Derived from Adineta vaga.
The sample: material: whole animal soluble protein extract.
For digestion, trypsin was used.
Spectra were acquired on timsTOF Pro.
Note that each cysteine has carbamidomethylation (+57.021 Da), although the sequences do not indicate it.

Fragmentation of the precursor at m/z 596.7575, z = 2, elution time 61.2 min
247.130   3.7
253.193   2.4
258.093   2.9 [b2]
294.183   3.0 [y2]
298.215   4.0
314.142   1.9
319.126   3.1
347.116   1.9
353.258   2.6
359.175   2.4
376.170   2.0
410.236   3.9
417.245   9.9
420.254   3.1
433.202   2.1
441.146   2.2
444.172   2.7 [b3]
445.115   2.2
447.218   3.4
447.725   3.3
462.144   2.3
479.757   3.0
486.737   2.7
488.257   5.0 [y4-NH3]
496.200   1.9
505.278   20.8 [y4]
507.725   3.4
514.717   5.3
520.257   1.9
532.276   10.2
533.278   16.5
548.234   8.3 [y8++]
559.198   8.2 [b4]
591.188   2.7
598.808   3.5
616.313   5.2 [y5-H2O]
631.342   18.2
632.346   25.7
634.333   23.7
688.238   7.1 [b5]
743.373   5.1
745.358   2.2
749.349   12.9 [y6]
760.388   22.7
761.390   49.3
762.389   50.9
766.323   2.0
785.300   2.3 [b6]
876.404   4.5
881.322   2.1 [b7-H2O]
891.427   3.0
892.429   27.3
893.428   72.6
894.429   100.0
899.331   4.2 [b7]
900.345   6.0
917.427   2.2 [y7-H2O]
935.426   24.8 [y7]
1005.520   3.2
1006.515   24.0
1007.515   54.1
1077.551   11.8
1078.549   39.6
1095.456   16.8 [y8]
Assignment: PCWDEPNFK
Probability: 99%
Close rivals: none close
Mods: only the fixed ones; Precursor error: -1.2 ppm; Matched intensity: 16%; Neutral mass: 1191.500 Da; Specificity: one end was not made by the enzyme; Residues the ladder does not order: F8-K9